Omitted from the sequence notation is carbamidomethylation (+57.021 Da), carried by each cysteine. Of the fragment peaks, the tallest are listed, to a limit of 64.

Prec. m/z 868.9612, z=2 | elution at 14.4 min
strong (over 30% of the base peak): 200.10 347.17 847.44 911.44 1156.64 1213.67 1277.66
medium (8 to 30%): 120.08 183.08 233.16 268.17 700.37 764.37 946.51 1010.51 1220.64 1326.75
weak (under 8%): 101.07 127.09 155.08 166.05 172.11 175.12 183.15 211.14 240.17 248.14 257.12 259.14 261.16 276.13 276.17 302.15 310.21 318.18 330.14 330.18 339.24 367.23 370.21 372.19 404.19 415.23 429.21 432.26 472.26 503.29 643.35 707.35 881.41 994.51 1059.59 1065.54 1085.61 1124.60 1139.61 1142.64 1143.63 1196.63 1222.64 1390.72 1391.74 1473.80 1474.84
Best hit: AQFIGPLVFGGM[Oxidation]NLTR, very high, 99%
Elemental formula: C79H125N21O21S
Monoisotopic mass: 1735.9080 Da
Explained intensity: 89%
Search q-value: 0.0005
Measured neutral mass: 1735.908 Da
Peak annotations: 1213.67 = y12-CH4SO, 200.10 = b2, 1156.64 = y11-CH4SO, 347.17 = b3, 847.44 = y8-CH4SO, 911.44 = y8, 1277.66 = y12, 1326.75 = y13-CH4SO, 946.51 = y9-CH4SO, 1220.64 = y11, 183.08 = b2-NH3, 764.37 = y7, 700.37 = y7-CH4SO, 1010.51 = y9, 268.17 = int. IGP, 233.16 = int. FI-CO, 120.08 = immonium F, 211.14 = int. PL, 175.12 = y1, 155.08 = int. GP, 183.15 = int. PL-CO, 1059.59 = y10-CH4SO, 415.23 = int. FIGP, 310.21 = int. PLV, 318.18 = int. FIG, 367.23 = int. GPLV, 127.09 = int. GP-CO, 503.29 = y4, 707.35 = y6, 261.16 = int. FI, 101.07 = immonium Q, 276.17 = y2, 330.14 = b3-NH3, 643.35 = y6-CH4SO, 276.13 = int. QF, 248.14 = int. QF-CO, 172.11 = a2, 259.14 = y2-NH3

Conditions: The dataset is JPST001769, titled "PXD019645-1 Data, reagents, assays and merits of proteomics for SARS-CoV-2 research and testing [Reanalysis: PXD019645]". enzyme=trypsin. Acquired on Orbitrap Fusion Lumos.